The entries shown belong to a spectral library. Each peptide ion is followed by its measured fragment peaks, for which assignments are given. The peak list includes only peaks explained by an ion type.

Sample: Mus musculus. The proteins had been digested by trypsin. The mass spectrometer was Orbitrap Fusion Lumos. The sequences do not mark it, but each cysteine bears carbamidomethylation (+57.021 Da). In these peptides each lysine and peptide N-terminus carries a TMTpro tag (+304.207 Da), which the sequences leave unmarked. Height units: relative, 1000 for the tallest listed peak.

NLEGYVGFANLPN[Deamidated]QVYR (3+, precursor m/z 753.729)
120.081 -> I=654 imm F | 136.075 -> I=615 imm Y | 175.119 -> I=195 y1 | 177.102 -> I=111 GF-28 internal | 186.087 -> I=57 AN internal |
205.097 -> I=59 GF internal | 213.087 -> I=60 PN[Deamidated] internal | 228.134 -> I=69 NL internal | 244.093 -> I=60 N[Deamidated]Q internal | 305.214 -> I=183 intact tag |
321.155 -> I=84 y2-17 | 341.145 -> I=86 PN[Deamidated]Q internal | 389.197 -> I=60 y6^2 | 419.257 -> I=255 b1 | 440.213 -> I=60 NLPN[Deamidated] internal |
504.348 -> I=87 a2 | 532.341 -> I=322 b2 | 547.299 -> I=80 y4-18 | 548.283 -> I=73 y4-17 | 565.309 -> I=821 y4 |
661.384 -> I=346 b3 | 680.336 -> I=409 y5 | 718.405 -> I=1000 b4 | 760.364 -> I=77 y6-17 | 777.388 -> I=878 y6 |
853.473 -> I=271 a5 | 881.467 -> I=750 b5 | 952.538 -> I=56 a6 | 980.536 -> I=208 b6 | 1004.513 -> I=183 y8 |
1037.557 -> I=488 b7 | 1075.549 -> I=155 y9 | 1279.640 -> I=167 y11
How sure: high